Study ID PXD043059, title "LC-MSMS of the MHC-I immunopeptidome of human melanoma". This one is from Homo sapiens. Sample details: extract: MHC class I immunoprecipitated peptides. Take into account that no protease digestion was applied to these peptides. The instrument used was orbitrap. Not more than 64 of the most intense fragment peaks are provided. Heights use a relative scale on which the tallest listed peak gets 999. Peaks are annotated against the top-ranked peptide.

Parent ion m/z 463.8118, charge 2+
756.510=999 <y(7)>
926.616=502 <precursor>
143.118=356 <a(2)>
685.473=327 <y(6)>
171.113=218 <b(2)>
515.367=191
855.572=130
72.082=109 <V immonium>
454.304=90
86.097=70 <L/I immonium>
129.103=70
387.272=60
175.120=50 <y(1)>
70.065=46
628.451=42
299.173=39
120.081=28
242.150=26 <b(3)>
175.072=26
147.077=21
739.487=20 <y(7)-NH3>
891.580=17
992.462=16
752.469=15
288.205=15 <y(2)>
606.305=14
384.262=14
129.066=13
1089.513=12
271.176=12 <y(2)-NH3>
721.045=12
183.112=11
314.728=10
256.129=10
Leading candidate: VAAVKLGLR 0.90
Modifications: none; Molecular formula: C42H79N13O10; Calculated monoisotopic mass: 925.6073 Da; Precursor mass error: +1.9 ppm; Cleavages seen: 4 of 8; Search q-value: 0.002; Species: Homo sapiens